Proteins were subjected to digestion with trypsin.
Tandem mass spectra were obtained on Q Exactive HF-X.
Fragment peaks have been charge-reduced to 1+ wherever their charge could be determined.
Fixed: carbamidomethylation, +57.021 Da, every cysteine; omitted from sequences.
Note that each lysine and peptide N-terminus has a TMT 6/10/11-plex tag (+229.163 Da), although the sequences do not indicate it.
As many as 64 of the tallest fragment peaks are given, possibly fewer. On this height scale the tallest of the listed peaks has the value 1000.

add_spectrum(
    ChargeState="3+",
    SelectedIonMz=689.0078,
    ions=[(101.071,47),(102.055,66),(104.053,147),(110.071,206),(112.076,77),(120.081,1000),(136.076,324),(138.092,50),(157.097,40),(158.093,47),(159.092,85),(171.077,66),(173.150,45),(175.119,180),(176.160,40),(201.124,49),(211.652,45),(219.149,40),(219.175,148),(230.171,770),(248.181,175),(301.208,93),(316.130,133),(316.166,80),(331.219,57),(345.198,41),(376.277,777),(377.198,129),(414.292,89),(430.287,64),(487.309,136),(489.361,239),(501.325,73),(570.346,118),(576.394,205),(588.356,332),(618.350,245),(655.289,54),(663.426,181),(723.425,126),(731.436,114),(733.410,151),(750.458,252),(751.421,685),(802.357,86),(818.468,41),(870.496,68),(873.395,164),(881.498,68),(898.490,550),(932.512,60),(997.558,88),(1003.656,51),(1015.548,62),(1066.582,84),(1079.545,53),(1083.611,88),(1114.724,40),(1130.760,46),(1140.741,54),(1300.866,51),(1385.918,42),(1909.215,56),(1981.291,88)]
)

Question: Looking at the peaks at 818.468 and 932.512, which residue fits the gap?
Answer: The step is 114.044; asparagine (N) has residue mass 114.043 and matches it.

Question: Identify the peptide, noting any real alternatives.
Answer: TVGMLSNM(ox)IAFYDMAR (high, 99%)

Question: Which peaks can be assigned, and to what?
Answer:
* 104.053 = imm. M
* 120.081 = imm. F
* 136.076 = imm. Y
* 158.093 = y1-NH3
* 175.119 = y1
* 230.171 = whole tag
* 331.219 = b1
* 377.198 = y3
* 430.287 = b2
* 487.309 = b3
* 618.350 = b4
* 655.289 = y5
* 731.436 = b5
* 802.357 = y6
* 818.468 = b6
* 873.395 = y7
* 932.512 = b7
* 1015.548 = b8-CH4SO
* 1079.545 = b8

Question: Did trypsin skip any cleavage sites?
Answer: No site was missed.

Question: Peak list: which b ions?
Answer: b1, b2, b3, b4, b5, b6, b7 and b8.